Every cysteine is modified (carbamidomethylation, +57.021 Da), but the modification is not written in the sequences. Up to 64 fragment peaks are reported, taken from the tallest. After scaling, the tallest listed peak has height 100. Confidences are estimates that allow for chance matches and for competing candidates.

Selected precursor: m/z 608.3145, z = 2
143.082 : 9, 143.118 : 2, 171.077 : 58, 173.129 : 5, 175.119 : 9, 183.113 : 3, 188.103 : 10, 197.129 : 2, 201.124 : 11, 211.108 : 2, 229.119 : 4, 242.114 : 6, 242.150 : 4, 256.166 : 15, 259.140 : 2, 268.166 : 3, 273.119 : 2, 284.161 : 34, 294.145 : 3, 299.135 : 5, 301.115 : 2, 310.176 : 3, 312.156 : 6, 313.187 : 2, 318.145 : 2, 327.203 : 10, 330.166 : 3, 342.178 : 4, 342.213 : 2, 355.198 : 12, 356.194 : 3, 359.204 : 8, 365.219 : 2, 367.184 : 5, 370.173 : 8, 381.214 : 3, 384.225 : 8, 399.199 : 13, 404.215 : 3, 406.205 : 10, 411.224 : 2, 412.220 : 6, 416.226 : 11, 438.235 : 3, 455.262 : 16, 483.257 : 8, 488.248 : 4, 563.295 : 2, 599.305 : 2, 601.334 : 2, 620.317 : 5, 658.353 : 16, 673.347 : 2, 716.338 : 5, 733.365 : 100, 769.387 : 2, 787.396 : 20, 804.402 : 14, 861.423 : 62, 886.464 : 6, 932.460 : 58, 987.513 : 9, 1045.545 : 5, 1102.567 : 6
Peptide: EVTVQ(deam)GLEPSR
Probability correct: 99%
Calculated mass: 1214.6143 Da | Explained intensity: 16% | Bonds covered: 8 of 10 | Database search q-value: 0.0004 | Protein: Tenascin-X (TNXB, P22105) | Residues: 3407-3417 | Species: Homo sapiens | Precursor neutral mass: 1214.614 Da | Stretches of unproven order: E1-V2, P9-S10
Fragment ions:
m/z 175.119: y1
m/z 201.124: a2
m/z 211.108: b2-H2O
m/z 229.119: b2
m/z 312.156: b3-H2O
m/z 330.166: b3
m/z 342.178: y3-NH3
m/z 359.204: y3
m/z 411.224: b4-H2O
m/z 488.248: y4
m/z 599.305: precursor-H2O^2
m/z 601.334: y5
m/z 658.353: y6
m/z 769.387: y7-H2O
m/z 787.396: y7
m/z 886.464: y8
m/z 987.513: y9

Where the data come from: The sample is from Homo sapiens. Pulverised disc tissue extracted with 4M GuHCl, ethanol precipitated, reduced/alkylated, trypsin/LysC digested, high-pH reversed-phase fractionated into 4 fractions; nanoLC C18 50 cm, Orbitrap Fusion Lumos, positive DDA, HCD, label-free MaxQuant LFQ. Conditions of this sample: material: intervertebral disc; extract: 4M guanidine hydrochloride extract, tryptic peptides; fraction: high pH reversed-phase fraction 2. The protease here was trypsin. Spectra from Orbitrap Fusion Lumos, fragmentation method HCD.